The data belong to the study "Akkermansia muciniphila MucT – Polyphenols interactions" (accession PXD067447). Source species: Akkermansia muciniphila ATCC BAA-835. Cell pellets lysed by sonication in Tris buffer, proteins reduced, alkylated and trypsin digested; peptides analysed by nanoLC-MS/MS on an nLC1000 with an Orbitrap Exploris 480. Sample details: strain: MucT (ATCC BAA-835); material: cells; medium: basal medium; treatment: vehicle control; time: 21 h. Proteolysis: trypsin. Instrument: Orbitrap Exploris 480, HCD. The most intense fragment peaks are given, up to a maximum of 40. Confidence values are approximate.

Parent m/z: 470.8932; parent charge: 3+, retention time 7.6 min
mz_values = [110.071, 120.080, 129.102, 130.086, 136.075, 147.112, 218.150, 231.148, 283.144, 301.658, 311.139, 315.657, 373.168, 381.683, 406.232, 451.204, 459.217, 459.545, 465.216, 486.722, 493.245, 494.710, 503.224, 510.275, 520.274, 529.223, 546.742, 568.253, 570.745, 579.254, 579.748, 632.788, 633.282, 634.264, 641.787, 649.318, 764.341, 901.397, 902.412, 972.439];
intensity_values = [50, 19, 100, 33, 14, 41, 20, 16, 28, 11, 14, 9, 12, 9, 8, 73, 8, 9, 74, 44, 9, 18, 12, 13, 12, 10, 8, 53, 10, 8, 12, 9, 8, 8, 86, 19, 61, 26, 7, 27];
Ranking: {"KFYAHDENSTAK": "confident, 99%"}
Share of listed intensity explained: 90%
Cleavages seen: 11 of 11
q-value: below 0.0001
Protein match: Small ribosomal subunit protein uS17 (rpsQ, B2UMT0)
Residues: 52-63
Stretches of unproven order: none
Ions assigned:
110.071: imm(H)
120.080: imm(F)
129.102: y1-H2O
130.086: y1-NH3
136.075: imm(Y)
147.112: y1
218.150: y2
283.144: int. FY-CO
311.139: int. FY
315.657: b5-NH3²⁺
373.168: b6-NH3²⁺
381.683: b6²⁺
406.232: y4
451.204: y8²⁺
465.216: precursor-NH3³⁺
486.722: y9²⁺
493.245: b4-NH3
494.710: b8-NH3²⁺
503.224: b8²⁺
510.275: b4
520.274: y5
546.742: b9²⁺
568.253: y10²⁺
632.788: b11²⁺
633.282: y11-NH3²⁺
641.787: y11²⁺
649.318: y6
764.341: y7
901.397: y8
972.439: y9